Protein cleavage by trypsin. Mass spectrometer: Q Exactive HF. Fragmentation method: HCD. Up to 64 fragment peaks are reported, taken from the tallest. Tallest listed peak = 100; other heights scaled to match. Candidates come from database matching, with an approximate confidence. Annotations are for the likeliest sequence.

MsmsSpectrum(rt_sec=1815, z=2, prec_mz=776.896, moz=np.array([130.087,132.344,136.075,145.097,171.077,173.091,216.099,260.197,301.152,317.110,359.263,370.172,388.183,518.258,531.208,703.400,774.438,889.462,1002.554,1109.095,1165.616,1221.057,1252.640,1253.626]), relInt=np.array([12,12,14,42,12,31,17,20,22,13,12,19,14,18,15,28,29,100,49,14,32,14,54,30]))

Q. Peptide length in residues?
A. 14 residues long.

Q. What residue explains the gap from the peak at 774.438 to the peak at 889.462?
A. Observed difference: 115.024. Matching residue: aspartate (D). Residue mass: 115.027.

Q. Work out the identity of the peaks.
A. 260.197 [y2]; 359.263 [y3]; 703.400 [y6]; 774.438 [y7]; 889.462 [y8]; 1002.554 [y9]; 1165.616 [y10]; 1252.640 [y11]; 173.091 [b2]; 301.152 [b3]; 388.183 [b4]; 130.087 [y1-NH3]; 370.172 [b4-H2O]; 145.097 [a2]; 216.099 [int(QS)]; 136.075 [imm. Y]

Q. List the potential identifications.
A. TAQSYIDATNEVIK (0.99)

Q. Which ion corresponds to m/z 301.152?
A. That peak, m/z 301.152, is b3: the first 3 residues (TAQ), charge 1+.

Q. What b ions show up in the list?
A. b2, b3 and b4.

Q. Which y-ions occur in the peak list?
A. y2, y3, y6, y7, y8, y9, y10 and y11.